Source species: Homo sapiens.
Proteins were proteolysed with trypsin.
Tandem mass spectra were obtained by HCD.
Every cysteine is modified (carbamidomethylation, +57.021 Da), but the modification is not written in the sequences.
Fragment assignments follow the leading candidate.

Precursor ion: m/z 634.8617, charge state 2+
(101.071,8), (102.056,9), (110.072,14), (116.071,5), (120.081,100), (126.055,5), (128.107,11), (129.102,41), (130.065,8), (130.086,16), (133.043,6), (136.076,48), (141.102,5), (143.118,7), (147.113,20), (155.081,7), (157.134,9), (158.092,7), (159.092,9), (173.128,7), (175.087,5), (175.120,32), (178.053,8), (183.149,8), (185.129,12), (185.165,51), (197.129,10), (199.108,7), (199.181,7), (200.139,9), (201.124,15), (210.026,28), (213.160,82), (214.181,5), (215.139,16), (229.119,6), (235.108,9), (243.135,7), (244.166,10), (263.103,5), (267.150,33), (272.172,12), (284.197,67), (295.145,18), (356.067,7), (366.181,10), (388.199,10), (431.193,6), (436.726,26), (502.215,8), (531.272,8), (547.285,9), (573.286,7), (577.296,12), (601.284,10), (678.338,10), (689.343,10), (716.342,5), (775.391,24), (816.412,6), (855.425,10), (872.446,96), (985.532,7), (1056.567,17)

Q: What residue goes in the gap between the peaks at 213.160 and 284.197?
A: The interval measures 71.037 and matches alanine (A), residue mass 71.037.

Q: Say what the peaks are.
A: 175.12 (y1+); 272.17 (y2+); 531.27 (y4+); 678.34 (y5+); 775.39 (y6+); 388.20 (y6++); 872.45 (y7+); 436.73 (y7++); 985.53 (y8+); 1056.57 (y9+); 213.16 (b2+); 284.20 (b3+); 158.09 (y1-NH3+); 855.43 (y7-NH3+); 185.17 (a2+); 157.13 (IA-CO internal); 185.13 (IA internal); 197.13 (VP internal); 502.22 (PPFC internal); 601.28 (PPFCV internal); 120.08 (imm F); 133.04 (imm C(cam))

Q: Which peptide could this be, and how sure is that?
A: VIALPPFCVPR (prob. 0.99)

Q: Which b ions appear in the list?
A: b2 and b3.

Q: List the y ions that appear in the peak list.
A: y1, y2, y4, y5, y6, y7, y8 and y9.

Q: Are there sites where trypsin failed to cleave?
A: Count: 0.

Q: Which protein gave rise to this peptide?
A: Cilia- and flagella-associated protein 65 (CFAP65, Q6ZU64), residues 1888 to 1898.